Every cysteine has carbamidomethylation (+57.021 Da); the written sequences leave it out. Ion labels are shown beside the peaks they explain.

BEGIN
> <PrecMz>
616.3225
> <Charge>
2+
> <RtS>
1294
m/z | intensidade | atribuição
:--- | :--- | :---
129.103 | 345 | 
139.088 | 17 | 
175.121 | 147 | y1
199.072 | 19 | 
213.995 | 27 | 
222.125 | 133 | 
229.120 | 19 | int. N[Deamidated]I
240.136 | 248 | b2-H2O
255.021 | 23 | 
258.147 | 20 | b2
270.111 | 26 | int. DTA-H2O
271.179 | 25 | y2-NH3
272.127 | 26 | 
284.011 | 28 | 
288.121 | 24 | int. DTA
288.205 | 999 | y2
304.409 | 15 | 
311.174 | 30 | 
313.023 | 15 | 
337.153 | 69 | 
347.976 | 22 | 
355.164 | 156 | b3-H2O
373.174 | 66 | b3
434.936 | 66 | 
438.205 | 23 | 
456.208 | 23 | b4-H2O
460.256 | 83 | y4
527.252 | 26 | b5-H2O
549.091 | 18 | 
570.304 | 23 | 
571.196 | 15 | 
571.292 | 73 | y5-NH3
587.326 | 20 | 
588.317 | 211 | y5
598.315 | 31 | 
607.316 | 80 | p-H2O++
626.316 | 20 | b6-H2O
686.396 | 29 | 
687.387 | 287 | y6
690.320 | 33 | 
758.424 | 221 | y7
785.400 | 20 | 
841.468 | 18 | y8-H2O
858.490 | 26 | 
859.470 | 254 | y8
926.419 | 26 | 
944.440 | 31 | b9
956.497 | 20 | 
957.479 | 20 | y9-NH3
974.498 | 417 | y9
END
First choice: EKDTAVQGN[Deamidated]IR [near certain]
Mods: deamidation on N9 | Monoisotopic mass: 1230.6204 Da | Error: +8.1 ppm | Backbone bonds with an ion: 8 of 10 | Species: Homo sapiens | Observed mass: 1230.630 Da | Order not shown by the fragments: E1-K2, G8-N9

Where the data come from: The biological material was derived from Homo sapiens. Proteins were proteolysed with trypsin. Method used for fragmentation: HCD.